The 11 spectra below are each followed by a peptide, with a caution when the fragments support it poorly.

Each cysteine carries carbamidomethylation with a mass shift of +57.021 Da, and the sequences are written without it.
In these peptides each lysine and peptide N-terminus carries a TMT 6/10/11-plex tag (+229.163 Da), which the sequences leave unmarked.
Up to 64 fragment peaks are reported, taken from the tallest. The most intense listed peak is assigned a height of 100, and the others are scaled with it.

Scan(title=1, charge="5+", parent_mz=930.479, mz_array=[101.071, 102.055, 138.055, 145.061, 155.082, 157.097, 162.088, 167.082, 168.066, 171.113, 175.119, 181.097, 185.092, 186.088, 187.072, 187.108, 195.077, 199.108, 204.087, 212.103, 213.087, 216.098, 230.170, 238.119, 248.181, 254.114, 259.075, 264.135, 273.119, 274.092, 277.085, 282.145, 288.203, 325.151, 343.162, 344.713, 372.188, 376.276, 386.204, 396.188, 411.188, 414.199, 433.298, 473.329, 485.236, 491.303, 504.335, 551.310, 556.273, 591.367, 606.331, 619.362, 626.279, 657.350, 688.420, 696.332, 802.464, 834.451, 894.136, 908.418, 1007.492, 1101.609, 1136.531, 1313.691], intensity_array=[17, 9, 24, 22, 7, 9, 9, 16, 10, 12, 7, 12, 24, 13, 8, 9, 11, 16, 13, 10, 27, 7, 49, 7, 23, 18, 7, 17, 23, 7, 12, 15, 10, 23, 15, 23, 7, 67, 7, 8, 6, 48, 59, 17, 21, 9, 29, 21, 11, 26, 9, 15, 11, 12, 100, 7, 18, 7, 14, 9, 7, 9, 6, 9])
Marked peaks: -
Peptide call: no reliable match

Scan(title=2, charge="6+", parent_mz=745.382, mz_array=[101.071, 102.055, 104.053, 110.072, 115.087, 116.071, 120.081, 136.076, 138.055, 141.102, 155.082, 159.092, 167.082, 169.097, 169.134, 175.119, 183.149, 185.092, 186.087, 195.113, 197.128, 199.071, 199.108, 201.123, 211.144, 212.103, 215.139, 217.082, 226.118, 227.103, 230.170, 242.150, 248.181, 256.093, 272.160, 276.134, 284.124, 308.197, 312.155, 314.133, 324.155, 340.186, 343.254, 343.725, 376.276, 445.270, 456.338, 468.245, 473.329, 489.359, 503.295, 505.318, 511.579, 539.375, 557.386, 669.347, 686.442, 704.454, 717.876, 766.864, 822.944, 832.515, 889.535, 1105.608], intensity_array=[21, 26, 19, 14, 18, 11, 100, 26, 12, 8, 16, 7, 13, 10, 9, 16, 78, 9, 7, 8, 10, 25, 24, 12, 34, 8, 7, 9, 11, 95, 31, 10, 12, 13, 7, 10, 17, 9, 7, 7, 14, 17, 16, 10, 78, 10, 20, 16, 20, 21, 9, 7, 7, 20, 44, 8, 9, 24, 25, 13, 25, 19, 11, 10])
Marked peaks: -
Peptide call: no confident match

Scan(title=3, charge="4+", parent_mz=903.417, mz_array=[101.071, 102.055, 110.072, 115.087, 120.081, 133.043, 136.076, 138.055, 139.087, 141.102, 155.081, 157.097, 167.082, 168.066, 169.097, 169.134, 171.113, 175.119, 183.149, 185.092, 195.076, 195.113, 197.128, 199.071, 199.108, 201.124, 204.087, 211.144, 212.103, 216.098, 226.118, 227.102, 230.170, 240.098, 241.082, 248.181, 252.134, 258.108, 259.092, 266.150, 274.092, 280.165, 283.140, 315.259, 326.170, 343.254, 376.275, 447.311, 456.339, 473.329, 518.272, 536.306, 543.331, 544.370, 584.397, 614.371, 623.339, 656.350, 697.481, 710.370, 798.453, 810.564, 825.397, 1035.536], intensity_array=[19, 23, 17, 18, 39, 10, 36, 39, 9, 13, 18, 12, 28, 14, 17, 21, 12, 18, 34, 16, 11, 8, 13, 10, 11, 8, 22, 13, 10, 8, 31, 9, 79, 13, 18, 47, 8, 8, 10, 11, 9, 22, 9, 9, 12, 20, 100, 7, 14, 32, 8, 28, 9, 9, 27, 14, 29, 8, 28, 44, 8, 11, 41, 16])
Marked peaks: -
Peptide call: no peptide assigned

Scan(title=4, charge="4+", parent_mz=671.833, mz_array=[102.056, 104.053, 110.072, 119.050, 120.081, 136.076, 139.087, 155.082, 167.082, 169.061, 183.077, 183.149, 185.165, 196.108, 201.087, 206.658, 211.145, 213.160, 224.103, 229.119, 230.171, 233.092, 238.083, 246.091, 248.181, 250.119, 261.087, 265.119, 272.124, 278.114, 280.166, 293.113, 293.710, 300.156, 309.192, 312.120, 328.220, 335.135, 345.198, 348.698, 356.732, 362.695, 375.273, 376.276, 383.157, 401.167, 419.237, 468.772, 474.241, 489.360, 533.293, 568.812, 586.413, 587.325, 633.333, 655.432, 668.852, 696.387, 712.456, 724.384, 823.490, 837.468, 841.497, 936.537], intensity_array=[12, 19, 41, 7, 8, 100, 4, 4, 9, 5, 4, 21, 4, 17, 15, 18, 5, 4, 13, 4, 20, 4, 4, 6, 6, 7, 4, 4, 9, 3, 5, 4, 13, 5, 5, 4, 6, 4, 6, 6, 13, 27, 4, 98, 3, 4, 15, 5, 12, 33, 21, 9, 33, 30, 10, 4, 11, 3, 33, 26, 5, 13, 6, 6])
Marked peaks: -
Peptide call: unassigned

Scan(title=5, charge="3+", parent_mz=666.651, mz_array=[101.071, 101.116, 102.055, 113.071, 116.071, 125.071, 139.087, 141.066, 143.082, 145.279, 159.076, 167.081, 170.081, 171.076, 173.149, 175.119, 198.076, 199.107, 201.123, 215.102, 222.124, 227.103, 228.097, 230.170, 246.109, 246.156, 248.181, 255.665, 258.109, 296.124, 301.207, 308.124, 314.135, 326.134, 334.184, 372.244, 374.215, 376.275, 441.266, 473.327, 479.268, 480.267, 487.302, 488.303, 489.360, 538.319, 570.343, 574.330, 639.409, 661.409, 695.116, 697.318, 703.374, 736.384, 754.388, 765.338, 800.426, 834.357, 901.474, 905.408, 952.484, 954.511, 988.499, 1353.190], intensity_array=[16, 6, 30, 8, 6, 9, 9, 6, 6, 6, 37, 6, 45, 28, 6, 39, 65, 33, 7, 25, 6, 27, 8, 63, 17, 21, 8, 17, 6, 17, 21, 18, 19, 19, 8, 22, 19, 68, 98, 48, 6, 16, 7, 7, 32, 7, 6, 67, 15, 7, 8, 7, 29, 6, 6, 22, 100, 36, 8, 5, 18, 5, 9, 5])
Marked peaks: 175.12 (y1 +R); 246.16 (y2 +A); 374.22 (y3 +Q); 487.30 (y4 +L); 574.33 (y5 +S); 703.37 (y6 +E); 800.43 (y7 +P); 901.47 (y8 +T); 988.50 (y9 +S); 301.21 (b1 +A); 372.24 (b2 +A); 765.34 (b5 +S[Phospho]PE); 441.27 (b3-H3PO4); 538.32 (b4-H3PO4); 754.39 (b6-H3PO4); 834.36 (b6-H2O); 228.10 (internal-SAS-H2O); 246.11 (internal-SAS); 296.12 (internal-PES-H2O); 314.14 (internal-PES); 101.07 (Imm-Q); 102.06 (Imm-E); 230.17 (whole tag)
Peptide call: AAS[Phospho]PESASSTPESLQAR, probability 0.99
Monoisotopic mass: 1996.9306 Da
Explained intensity: 50%

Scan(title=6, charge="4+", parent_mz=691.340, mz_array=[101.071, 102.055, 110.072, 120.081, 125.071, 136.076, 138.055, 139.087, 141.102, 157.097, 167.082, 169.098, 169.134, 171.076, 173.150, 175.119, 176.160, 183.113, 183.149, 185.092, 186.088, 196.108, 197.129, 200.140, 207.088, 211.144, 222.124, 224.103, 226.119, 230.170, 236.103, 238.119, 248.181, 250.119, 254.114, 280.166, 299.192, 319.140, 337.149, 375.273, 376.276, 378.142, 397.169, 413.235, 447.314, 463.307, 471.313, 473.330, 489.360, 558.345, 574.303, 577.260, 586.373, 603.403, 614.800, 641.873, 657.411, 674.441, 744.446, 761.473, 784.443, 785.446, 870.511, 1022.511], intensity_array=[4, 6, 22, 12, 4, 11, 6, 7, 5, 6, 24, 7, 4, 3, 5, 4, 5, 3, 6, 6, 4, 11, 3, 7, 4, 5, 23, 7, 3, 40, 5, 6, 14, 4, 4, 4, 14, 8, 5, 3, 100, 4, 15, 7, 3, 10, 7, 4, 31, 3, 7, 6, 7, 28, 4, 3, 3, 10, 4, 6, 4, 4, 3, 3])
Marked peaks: -
Peptide call: no peptide assigned

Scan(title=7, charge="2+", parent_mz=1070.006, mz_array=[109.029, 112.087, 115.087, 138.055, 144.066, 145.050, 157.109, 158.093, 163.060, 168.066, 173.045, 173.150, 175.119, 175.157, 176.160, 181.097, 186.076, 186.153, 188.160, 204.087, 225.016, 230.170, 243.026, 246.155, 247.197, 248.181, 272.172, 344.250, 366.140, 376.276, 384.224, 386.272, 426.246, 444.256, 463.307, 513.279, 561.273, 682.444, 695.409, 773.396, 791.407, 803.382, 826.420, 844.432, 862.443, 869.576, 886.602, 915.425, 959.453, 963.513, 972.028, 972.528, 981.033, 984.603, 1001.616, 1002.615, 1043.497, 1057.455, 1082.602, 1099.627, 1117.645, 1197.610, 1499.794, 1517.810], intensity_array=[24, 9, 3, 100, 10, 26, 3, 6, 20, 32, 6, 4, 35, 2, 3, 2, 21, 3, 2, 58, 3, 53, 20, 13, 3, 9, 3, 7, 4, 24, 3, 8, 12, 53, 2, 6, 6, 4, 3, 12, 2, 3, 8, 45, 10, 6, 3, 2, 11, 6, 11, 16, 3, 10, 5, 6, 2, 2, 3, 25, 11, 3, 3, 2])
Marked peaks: 175.12 (y1 +R); 246.16 (y2 +A); 444.26 (y4 +PT); 1057.46 (y9); 386.27 (b1 +R); 1197.61 (b6); 157.11 (y1-H2O); 158.09 (y1-NH3); 426.25 (y4-H2O); 513.28 (y5-H3PO4); 773.40 (y7-H3PO4); 844.43 (y8-H3PO4); 959.45 (y9-H3PO4); 869.58 (b4-H3PO4); 984.60 (b5-H3PO4); 1099.63 (b6-H3PO4); 112.09 (Imm-R-NH3); 230.17 (whole tag)
Peptide call: RKGS[Phospho]DDAPYS[Phospho]PTAR, probability 0.90; or RKGS[Phospho]DDAPYSPT[Phospho]AR, probability 0.05
Positional isomers that this scan does not fully resolve.
Monoisotopic mass: 2137.9964 Da
Explained intensity: 38%

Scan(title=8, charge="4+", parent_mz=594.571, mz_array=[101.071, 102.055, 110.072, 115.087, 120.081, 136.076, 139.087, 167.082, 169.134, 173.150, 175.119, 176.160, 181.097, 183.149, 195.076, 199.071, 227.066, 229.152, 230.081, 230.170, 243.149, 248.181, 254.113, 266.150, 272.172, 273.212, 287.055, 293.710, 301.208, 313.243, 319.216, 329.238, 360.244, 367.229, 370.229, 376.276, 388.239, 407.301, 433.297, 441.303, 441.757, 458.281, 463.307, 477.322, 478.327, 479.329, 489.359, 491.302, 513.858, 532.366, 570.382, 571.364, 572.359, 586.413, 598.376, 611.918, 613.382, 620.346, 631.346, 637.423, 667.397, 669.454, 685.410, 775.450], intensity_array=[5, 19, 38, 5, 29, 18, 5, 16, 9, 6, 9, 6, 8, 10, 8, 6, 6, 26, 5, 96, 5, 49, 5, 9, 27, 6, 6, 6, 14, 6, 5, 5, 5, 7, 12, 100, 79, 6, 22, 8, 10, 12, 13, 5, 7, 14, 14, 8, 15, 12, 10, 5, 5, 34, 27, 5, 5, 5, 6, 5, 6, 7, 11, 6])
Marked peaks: -
Peptide call: no confident match

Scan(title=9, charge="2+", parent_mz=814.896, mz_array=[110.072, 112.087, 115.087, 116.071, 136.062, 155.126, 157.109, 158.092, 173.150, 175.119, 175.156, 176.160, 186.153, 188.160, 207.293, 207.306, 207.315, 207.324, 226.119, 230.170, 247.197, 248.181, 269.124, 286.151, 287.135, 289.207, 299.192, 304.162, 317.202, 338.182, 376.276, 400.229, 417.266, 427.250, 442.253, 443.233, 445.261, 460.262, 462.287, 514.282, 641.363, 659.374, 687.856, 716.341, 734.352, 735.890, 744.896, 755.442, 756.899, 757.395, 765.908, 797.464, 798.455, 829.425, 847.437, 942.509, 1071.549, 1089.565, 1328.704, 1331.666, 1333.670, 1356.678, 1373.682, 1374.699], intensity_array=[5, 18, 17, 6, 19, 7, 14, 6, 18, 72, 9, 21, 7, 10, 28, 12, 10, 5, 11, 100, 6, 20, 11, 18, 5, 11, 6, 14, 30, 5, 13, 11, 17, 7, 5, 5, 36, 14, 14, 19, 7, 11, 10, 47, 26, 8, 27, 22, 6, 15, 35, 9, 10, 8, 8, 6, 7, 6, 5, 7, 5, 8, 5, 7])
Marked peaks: 175.12 (y1 +R); 304.16 (y2 +E); 460.26 (y3 +R); 317.20 (b1 +S); 445.26 (b2 +Q); 157.11 (y1-H2O); 158.09 (y1-NH3); 286.15 (y2-H2O); 287.14 (y2-NH3); 442.25 (y3-H2O); 443.23 (y3-NH3); 797.46 (y6-H2O); 427.25 (b2-H2O); 514.28 (b3-H2O); 716.34 (b5-H3PO4); 829.43 (b6-H3PO4); 942.51 (b7-H3PO4); 1071.55 (b8-H3PO4); 289.21 (a1); 417.27 (a2); 765.91 (p-H3PO4^2); 112.09 (Imm-R-NH3); 230.17 (whole tag)
Peptide call: SQSS[Phospho]DLLERER, probability 0.60; or SQS[Phospho]SDLLERER, probability 0.40
Positional isomers that this scan does not fully resolve.

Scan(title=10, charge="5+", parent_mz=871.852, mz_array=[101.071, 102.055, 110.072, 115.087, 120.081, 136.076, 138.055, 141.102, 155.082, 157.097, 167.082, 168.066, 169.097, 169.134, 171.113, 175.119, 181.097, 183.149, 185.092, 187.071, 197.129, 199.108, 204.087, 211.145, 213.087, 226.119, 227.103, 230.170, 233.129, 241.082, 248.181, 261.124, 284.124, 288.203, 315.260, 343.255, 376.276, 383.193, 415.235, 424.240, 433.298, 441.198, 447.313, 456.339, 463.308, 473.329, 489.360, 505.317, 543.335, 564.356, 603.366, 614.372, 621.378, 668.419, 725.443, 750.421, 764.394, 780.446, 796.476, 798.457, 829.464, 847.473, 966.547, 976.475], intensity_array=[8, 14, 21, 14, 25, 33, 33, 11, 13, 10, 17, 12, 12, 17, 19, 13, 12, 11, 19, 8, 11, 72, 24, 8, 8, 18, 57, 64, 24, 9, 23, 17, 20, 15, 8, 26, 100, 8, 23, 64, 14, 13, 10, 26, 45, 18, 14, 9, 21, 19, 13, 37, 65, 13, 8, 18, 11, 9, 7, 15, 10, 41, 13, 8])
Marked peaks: -
Peptide call: no confident match

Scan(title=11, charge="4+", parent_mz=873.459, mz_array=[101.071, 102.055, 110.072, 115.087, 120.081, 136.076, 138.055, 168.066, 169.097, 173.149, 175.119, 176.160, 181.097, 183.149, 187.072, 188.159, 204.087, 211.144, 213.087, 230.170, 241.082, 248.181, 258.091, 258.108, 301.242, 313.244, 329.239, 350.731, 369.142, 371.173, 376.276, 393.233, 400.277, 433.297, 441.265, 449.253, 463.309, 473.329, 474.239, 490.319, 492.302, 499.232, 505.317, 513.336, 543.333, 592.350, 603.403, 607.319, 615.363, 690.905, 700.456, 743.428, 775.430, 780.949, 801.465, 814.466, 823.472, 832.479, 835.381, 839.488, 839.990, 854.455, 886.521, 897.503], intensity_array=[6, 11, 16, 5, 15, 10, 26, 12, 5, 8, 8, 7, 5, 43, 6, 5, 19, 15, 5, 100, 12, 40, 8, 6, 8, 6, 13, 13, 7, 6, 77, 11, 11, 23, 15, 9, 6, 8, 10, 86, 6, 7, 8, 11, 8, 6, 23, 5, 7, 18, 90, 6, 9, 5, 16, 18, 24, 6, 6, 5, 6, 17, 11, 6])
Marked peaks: -
Peptide call: none found

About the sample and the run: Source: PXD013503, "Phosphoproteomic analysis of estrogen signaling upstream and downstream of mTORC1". The specimen is from Homo sapiens. The study examines how estrogen signaling in breast cancer cells acts upstream and downstream of mTORC1 by comparing phosphoproteomes of cells treated with estrogen alone or with estrogen plus the mTOR inhibitor rapamycin. The samples were TMT-labelled and pooled, and each run holds all conditions mixed. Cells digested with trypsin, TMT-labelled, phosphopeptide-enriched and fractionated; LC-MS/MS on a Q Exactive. Instrument of acquisition: Q Exactive.